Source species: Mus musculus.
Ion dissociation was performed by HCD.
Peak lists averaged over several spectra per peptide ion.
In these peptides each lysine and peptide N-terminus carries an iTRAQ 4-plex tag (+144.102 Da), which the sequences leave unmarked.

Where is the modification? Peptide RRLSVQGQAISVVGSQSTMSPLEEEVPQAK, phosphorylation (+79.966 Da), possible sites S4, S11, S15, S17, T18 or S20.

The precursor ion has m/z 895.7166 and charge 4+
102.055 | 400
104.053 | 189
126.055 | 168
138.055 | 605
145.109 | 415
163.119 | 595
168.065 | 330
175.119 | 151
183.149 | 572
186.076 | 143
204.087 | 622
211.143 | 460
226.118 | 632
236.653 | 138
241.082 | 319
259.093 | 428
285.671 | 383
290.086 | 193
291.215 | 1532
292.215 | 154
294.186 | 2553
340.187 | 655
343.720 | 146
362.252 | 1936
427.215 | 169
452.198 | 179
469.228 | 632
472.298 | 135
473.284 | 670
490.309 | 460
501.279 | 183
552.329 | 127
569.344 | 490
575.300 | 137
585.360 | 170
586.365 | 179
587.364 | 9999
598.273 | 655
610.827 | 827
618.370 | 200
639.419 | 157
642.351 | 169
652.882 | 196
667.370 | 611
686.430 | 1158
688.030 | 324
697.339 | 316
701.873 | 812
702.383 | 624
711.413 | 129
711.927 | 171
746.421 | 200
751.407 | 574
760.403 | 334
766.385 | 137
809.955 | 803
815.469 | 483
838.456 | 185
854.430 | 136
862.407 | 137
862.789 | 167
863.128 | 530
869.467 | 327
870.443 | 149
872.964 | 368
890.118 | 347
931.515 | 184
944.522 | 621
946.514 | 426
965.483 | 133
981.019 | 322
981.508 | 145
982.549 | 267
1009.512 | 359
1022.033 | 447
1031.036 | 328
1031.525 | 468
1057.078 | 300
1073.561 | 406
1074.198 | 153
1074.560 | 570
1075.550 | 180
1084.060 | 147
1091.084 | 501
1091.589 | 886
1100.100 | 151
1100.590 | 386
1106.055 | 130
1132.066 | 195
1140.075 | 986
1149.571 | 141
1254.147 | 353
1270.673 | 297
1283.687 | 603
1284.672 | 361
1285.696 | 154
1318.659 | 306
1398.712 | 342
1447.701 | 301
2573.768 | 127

The observation of b9++ at 610.827, b10++ at 667.370 and b8 at 1149.571 is consistent with S4 and inconsistent with S11. The fragment evidence, b9++ at 610.827, b10++ at 667.370 and b13++ at 809.955, agrees with S4 but not with S15. Compatible with b9++ at 610.827, b10++ at 667.370 and b13++ at 809.955: S4. Not compatible: S17. Position of the modification: S4. Written out: RRLS(ph)VQGQAISVVGSQSTMSPLEEEVPQAK.

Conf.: 0.98
Ion assignments: 291.22 -> y1 | 362.25 -> y2 | 490.31 -> y3 | 587.36 -> y4 | 294.19 -> y4++ | 686.43 -> y5 | 343.72 -> y5++ | 815.47 -> y6 | 944.52 -> y7 | 1073.56 -> y8 | 1283.69 -> y10 | 642.35 -> y10++ | 751.41 -> y12++ | 981.51 -> y17++ | 1031.04 -> y18++ | 1149.57 -> b8 | 575.30 -> b8++ | 610.83 -> b9++ | 667.37 -> b10++ | 760.40 -> b12++ | 809.96 -> b13++ | 838.46 -> b14++ | 766.39 -> b20+++ | 1254.15 -> b22++ | 1318.66 -> b23++ | 1447.70 -> b25++ | 965.48 -> b25+++ | 472.30 -> y3-H2O | 473.28 -> y3-NH3 | 285.67 -> y4-NH3++ | 1022.03 -> y18-H2O++ | 639.42 -> b4-H3PO4 | 946.51 -> b6-H2O | 618.37 -> b10-H3PO4++ | 701.87 -> b11-H2O++ | 702.38 -> b11-NH3++ | 711.41 -> b12-H3PO4++ | 872.96 -> b15-H2O++ | 981.02 -> b17-NH3++ | 1031.53 -> b18-NH3++ | 1100.10 -> b20-H3PO4++ | 1140.08 -> b20-H2O++ | 1398.71 -> b25-H3PO4++ | 183.15 -> PL-CO internal | 211.14 -> PL internal | 226.12 -> PQ internal | 241.08 -> EE-H2O internal | 259.09 -> EE internal | 340.19 -> PLE internal | 427.22 -> SPLE internal | 469.23 -> PLEE internal | 598.27 -> PLEEE internal | 697.34 -> PLEEEV internal | 102.06 -> Imm-E | 104.05 -> Imm-M | 145.11 -> tag ion | 292.22 -> y1 iso1 | 711.93 -> b12-H3PO4++ iso1 | 1100.59 -> b20-H3PO4++ iso1 | 1284.67 -> y10 iso1 | 1285.70 -> y10 iso2